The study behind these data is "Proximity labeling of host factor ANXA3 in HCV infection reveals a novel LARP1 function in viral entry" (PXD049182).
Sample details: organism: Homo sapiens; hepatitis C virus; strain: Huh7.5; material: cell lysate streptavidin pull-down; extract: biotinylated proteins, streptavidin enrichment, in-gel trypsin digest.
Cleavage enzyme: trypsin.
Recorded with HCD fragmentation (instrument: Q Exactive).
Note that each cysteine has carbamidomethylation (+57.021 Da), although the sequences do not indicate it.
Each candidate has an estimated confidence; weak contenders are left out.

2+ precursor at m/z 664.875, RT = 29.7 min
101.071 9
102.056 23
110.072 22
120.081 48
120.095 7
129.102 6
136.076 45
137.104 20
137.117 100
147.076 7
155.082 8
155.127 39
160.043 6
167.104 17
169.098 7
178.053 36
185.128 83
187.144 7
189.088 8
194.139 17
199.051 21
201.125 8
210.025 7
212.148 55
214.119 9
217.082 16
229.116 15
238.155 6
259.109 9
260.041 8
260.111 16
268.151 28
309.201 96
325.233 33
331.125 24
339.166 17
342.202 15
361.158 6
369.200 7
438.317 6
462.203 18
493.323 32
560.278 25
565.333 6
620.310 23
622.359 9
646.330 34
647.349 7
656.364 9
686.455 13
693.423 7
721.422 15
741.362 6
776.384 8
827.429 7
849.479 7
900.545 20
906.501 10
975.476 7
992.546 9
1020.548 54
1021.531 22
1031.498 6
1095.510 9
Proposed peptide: R[+10.0083]GDIIGVQGNPGK[+8.0142]
P(correct): 99%
Other contenders: nothing close
Modifications: a heavy SILAC label on R1 and a heavy SILAC label on K13
Elemental formula: C43[13C]12H95N13[15N]6O18
Monoisotopic mass: 1327.7327 Da
Explained intensity: 37%
Bonds covered: 9 of 12
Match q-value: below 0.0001
Neutral mass: 1327.735 Da
Stretches of unproven order: R1-D3
Peak labels: 101.071: Q immonium | 137.117: y1-H2O | 155.127: y1 | 194.139: y2-H2O | 212.148: y2 | 309.201: y3 | 339.166: b3 | 342.202: int(DII) | 565.333: b5 | 622.359: b6 | 656.364: p-NH3++ | 721.422: b7 | 849.479: b8 | 906.501: b9 | 992.546: a10 | 1020.548: b10